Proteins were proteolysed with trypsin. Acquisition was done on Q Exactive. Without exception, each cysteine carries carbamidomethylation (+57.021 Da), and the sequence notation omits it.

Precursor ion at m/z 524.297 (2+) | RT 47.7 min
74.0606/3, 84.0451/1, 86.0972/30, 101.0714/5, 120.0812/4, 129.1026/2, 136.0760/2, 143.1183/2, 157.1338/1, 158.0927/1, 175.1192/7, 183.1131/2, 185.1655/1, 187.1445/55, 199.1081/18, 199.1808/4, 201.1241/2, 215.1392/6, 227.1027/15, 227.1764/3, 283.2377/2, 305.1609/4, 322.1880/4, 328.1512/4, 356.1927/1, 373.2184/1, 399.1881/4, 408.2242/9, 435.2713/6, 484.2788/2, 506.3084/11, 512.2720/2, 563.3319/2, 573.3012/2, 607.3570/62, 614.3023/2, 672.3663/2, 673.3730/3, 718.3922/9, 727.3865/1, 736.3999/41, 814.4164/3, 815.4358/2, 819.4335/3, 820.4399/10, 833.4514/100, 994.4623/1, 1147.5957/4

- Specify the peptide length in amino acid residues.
  9 residues in total.

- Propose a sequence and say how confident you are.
  #1 TIPETAIFR (near certain, 99%)

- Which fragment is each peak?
  - y(1)+, 175.1192
- y(2)+, 322.1880
- y(3)+, 435.2713
- y(4)+, 506.3084
- y(5)+, 607.3570
- y(6)+, 736.3999
- y(7)+, 833.4514
- b(2)+, 215.1392
- y(1)-NH3+, 158.0927
- y(2)-NH3+, 305.1609
- y(6)-H2O+, 718.3922
- y(7)-H2O+, 815.4358
- y(7)-H2O++, 408.2242
- a(1)+, 74.0606
- a(2)+, 187.1445
- int PE-CO, 199.1081
- int PE, 227.1027
- int PET, 328.1512
- int PETA, 399.1881
- int PETAI, 512.2720
- imm E-H2O, 84.0451
- imm L/I, 86.0972
- imm F, 120.0812

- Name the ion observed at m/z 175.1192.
  m/z 175.1192 is assigned as y(1)+, that is, the last residue (R), charge 1+.

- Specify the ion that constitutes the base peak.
  Ion: y(7)+. m/z: 833.4514. Corresponds to the last 7 residues (PETAIFR), charge 1+.

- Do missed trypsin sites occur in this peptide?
  None were missed.

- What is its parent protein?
  SufB/sufD domain protein (TPHV1_210043, A0A0B7GXW3, Treponema phagedenis), residues 132 to 140 (not unique: other genes encoding it, 1).